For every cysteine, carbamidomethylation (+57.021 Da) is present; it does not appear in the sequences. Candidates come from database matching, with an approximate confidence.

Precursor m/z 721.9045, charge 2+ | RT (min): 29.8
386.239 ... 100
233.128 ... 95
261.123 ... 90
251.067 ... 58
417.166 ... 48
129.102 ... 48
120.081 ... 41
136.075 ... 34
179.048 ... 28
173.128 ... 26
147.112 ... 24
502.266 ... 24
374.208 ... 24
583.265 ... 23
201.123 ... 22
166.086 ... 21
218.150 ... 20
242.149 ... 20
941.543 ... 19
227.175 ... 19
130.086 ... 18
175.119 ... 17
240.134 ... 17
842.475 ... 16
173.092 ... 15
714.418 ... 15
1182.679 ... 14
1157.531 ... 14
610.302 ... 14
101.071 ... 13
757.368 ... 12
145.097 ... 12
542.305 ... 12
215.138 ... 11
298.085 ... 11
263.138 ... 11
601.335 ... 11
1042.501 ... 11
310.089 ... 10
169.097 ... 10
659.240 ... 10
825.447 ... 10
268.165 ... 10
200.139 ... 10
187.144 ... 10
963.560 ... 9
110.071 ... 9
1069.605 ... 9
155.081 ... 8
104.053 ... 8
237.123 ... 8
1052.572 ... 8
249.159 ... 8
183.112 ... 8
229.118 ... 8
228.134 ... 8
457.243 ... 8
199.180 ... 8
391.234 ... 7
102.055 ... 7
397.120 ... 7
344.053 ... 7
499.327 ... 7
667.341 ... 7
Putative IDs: {"PYLQVQTNIPAAK": "very high, 99%"}
Formula: C66H107N17O19
Precursor error: +1.1 ppm
Bond coverage: 9 of 12
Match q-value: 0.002
Residues whose order the peaks leave open: P1-Y2, T7-N8, P10-A11
Peak annotations:
386.239 ... 100 = y4
233.128 ... 95 = a2
261.123 ... 90 = b2
251.067 ... 58 = ?
417.166 ... 48 = ?
129.102 ... 48 = y1-H2O
120.081 ... 41 = ?
136.075 ... 34 = immonium Y
179.048 ... 28 = ?
173.128 ... 26 = ?
147.112 ... 24 = y1
502.266 ... 24 = b4
374.208 ... 24 = b3
583.265 ... 23 = ?
201.123 ... 22 = y2-NH3
166.086 ... 21 = ?
218.150 ... 20 = y2
242.149 ... 20 = internal LQ
941.543 ... 19 = y9
227.175 ... 19 = ?
130.086 ... 18 = y1-NH3
175.119 ... 17 = ?
240.134 ... 17 = internal PAA
842.475 ... 16 = y8
173.092 ... 15 = ?
714.418 ... 15 = y7
1182.679 ... 14 = y11
1157.531 ... 14 = ?
610.302 ... 14 = ?
101.071 ... 13 = immonium Q
757.368 ... 12 = ?
145.097 ... 12 = ?
542.305 ... 12 = ?
215.138 ... 11 = ?
298.085 ... 11 = ?
263.138 ... 11 = ?
601.335 ... 11 = b5
1042.501 ... 11 = ?
310.089 ... 10 = ?
169.097 ... 10 = internal PA
659.240 ... 10 = ?
825.447 ... 10 = y8-NH3
268.165 ... 10 = ?
200.139 ... 10 = y2-H2O
187.144 ... 10 = ?
963.560 ... 9 = ?
110.071 ... 9 = ?
1069.605 ... 9 = y10
155.081 ... 8 = ?
104.053 ... 8 = ?
237.123 ... 8 = ?
1052.572 ... 8 = y10-NH3
249.159 ... 8 = ?
183.112 ... 8 = ?
229.118 ... 8 = ?
228.134 ... 8 = internal QV
457.243 ... 8 = internal QVQT
199.180 ... 8 = ?
391.234 ... 7 = ?
102.055 ... 7 = ?
397.120 ... 7 = ?
344.053 ... 7 = ?
499.327 ... 7 = y5
667.341 ... 7 = ?

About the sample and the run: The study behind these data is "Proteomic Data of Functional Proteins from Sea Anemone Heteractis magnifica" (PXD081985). Conditions of this sample: organism: Heteractis magnifica; material: tentacle tissue. The proteins were cleaved with trypsin. Which instrument and fragmentation? Q Exactive and HCD.